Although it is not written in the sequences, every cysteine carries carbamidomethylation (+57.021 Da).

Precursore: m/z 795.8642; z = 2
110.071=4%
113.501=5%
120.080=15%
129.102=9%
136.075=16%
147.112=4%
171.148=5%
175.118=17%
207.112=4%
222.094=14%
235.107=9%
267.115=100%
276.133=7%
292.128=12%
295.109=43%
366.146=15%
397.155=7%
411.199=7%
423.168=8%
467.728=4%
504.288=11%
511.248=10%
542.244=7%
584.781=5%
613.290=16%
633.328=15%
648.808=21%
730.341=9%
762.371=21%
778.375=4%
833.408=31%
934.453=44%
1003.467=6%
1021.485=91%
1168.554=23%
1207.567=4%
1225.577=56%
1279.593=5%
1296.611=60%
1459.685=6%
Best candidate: MYAGFSTAEESNKR
Confidence: 0.99
Molecular formula: C67H103N19O24S
Calculated mass: 1589.7144 Da
Precursor error: -0.4 ppm
Matched intensity: 91%
Cleavages seen: 11 of 13
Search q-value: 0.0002
Stretches of unproven order: S11-K13
Explained peaks:
* 175.118 = y1
* 504.288 = y4
* 633.328 = y5
* 762.371 = y6
* 833.408 = y7
* 934.453 = y8
* 467.728 = y8++
* 1021.485 = y9
* 511.248 = y9++
* 1168.554 = y10
* 584.781 = y10++
* 1225.577 = y11
* 613.290 = y11++
* 1296.611 = y12
* 648.808 = y12++
* 1459.685 = y13
* 730.341 = y13++
* 295.109 = b2
* 366.146 = b3
* 423.168 = b4
* 1003.467 = y9-H2O
* 1207.567 = y11-H2O
* 1279.593 = y12-NH3
* 267.115 = a2
* 207.112 = internal YA-CO
* 235.107 = internal YA
* 276.133 = internal AGF
* 292.128 = internal YAG
* 120.080 = imm. F
* 136.075 = imm. Y

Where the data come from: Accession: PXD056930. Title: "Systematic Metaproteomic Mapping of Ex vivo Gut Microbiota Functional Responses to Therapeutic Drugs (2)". Sample conditions: organism: human gut metagenome; material: feces (ex vivo cultured gut microbiota). The proteins were cleaved with trypsin. Spectra from Orbitrap Exploris 480, fragmentation method HCD.